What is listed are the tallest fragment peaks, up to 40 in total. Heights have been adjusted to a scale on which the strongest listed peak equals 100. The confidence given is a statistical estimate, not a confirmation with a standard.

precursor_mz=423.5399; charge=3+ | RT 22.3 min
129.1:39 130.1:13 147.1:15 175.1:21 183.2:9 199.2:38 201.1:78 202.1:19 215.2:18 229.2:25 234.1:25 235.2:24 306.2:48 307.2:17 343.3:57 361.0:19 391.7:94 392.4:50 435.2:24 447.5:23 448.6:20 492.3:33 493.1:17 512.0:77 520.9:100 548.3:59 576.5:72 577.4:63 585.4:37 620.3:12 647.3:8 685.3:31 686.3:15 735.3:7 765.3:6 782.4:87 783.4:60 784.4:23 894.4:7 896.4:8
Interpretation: VEGSNPHLEMR
Match confidence: near certain, 99%
Precursor error: -0.0 ppm
Cleavages seen: 10 of 10
From protein: Cadherin-20 (Cdh20, Q9Z0M3)
Protein positions: 353-363
Fragment annotation: y1 +R 175.1; y2 +M 306.2; y3 +E 435.2; y4 +L 548.3; y5 +H 685.3; y5^2 343.3; y6 +P 782.4; y6^2 391.7; y7 +N 896.4; y8^2 +S 492.3; y9^2 +G 520.9; y10^2 +E 585.4; b2 +VE 229.2; b7^2 361.0; y6-NH3 765.3; a2 201.1; y5 M+1 686.3

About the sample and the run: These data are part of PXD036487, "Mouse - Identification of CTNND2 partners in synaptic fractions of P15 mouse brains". Sampled organism(s): Mus musculus. The study seeks binding partners of the synaptic protein CTNND2 (delta-catenin) in developing synapses. Synaptic membrane fractions from postnatal day 15 mouse brains were immunoprecipitated with an anti-CTNND2 antibody or control rabbit IgG, and the bound proteins were identified by LC-MS/MS. Conditions of this sample: strain: Swiss; material: brain synaptic membrane fraction; time: postnatal day 15. Digested with trypsin. Setup: Orbitrap Fusion, HCD. Fragment tolerance: 0.5 m/z.